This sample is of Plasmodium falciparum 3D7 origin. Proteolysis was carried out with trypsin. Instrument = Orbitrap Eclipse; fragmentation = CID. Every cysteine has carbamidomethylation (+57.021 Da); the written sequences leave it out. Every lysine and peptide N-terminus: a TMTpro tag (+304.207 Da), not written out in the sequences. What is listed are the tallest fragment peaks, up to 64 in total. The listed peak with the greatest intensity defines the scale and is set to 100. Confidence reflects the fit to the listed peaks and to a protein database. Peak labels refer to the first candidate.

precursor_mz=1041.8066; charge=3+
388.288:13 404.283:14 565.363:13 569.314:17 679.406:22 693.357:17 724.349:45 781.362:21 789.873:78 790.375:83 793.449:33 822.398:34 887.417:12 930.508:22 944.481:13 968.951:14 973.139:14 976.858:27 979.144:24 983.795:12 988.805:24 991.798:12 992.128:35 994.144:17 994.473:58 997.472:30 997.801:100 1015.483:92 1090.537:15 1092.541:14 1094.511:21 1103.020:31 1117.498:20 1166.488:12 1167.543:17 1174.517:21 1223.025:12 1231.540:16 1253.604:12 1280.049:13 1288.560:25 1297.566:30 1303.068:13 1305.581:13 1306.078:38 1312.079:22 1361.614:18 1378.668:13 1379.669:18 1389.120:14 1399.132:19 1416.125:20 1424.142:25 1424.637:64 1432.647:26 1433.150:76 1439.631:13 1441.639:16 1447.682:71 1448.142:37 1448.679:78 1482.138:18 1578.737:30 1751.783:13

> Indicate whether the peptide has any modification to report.
Yes: phosphorylation on S10.

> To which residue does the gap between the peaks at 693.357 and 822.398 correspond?
Subtraction gives 129.041, which matches the residue mass of glutamate (E) (129.043).

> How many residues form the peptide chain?
The peptide is 20 residues long.

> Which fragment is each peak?
mz,ion
404.283,b(1)
565.363,y(2)
679.406,y(3)
693.357,b(3)
724.349,b(10)-H3PO4 2+
781.362,y(10)-NH3 2+
789.873,y(10) 2+
790.375,y(10) 2+ isotope
793.449,y(4)
822.398,b(4)
930.508,y(5)
1090.537,y(6)
1092.541,b(6)
1253.604,y(7)
1378.668,b(9)
1379.669,b(9) isotope
1447.682,b(10)-H3PO4
1448.679,b(10)-H3PO4 isotope
1578.737,y(10)

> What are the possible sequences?
VCEENRGTQS(+79.97)PNNYCHNNNK, 99%

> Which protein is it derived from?
Translation initiation factor eIF2B subunit beta (PF3D7_1250600, Q8I4S8), residues 361 to 380.

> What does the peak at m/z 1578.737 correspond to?
m/z 1578.737 is y(10): the last 10 residues (PNNYCHNNNK), charge 1+.

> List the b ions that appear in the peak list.
b1, b3, b4, b6 and b9.